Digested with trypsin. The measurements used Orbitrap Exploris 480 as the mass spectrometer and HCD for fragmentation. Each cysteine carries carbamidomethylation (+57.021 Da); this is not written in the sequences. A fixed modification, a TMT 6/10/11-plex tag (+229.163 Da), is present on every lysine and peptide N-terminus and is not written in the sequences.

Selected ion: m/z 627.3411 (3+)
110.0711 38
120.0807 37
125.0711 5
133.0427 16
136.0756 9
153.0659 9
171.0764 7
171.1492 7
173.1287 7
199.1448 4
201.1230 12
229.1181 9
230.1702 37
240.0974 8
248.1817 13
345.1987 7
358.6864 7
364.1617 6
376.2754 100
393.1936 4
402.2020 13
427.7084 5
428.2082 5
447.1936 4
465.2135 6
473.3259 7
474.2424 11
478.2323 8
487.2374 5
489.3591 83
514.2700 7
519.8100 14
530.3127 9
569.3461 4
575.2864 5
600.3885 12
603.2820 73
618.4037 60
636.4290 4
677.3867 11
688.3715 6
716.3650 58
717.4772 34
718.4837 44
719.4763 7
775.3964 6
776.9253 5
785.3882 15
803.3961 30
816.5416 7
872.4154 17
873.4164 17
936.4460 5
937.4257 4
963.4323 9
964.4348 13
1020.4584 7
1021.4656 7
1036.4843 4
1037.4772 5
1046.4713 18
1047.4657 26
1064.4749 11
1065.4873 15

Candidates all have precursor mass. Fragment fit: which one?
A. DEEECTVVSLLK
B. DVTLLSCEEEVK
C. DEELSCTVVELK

Selected: C, DEELSCTVVELK.

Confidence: secure, 99%
Fragment annotation:
| m/z | ion |
|---|---|
| 133.0427 | imm C(cam) |
| 171.1492 | internal VV-CO |
| 173.1287 | internal LS-CO |
| 199.1448 | internal VV |
| 201.1230 | internal LS |
| 229.1181 | internal VE |
| 230.1702 | cleaved tag |
| 345.1987 | b1 |
| 376.2754 | y1 |
| 474.2424 | b2 |
| 489.3591 | y2 |
| 530.3127 | y7-H2O^2 |
| 575.2864 | a3 |
| 600.3885 | y3-H2O |
| 603.2820 | b3 |
| 618.4037 | y3 |
| 688.3715 | a4 |
| 716.3650 | b4 |
| 717.4772 | y4 |
| 785.3882 | b5-H2O |
| 803.3961 | b5 |
| 816.5416 | y5 |
| 963.4323 | b6 |
| 1036.4843 | a7 |
| 1046.4713 | b7-H2O |
| 1064.4749 | b7 |